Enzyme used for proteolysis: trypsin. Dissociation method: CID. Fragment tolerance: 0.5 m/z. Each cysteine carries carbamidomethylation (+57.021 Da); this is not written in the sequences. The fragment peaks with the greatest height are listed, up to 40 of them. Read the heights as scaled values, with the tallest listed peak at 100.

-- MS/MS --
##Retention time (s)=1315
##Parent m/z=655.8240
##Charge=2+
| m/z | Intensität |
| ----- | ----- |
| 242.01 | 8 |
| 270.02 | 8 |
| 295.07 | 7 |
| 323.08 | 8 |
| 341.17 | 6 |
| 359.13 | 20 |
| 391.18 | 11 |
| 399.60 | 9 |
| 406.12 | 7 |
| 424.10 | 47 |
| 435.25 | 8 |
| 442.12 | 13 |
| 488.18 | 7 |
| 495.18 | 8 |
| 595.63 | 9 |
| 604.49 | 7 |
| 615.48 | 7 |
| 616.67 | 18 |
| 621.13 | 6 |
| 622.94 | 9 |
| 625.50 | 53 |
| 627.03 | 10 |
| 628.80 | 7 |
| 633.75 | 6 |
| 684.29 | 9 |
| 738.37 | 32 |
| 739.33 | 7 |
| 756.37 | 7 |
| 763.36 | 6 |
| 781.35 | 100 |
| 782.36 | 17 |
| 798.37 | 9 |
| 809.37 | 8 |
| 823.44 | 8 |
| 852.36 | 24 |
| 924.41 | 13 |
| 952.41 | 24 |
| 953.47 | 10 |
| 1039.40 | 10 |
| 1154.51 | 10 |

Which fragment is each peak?
359.13 (y3 +SPR) | 488.18 (y4 +E) | 798.37 (y7 +PGR) | 399.60 (y7(2+)) | 435.25 (y8(2+) +A) | 270.02 (b3 +(pyro)-QAS) | 442.12 (b5 +AT) | 823.44 (b9) | 952.41 (b10 +E) | 1039.40 (b11 +S) | 684.29 (y6-NH3) | 781.35 (y7-NH3) | 852.36 (y8-NH3) | 323.08 (b4-H2O) | 424.10 (b5-H2O) | 495.18 (b6-H2O) | 242.01 (a3) | 924.41 (a10) | 782.36 (y7-NH3+i)

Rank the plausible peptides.
(pyro)-QASATAPGRESPR
Certainty: 0.99
Lower-ranked matches: none

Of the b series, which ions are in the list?
b3, b5, b9, b10 and b11.

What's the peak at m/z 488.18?
The m/z 488.18 peak is y4, meaning the last 4 residues (ESPR), charge 1+.

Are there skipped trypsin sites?
Missed sites: 1, after R9.

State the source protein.
Protein bassoon (Bsn, O88737, Mus musculus), residues 95 to 107 (other genes whose proteins hold it: 1).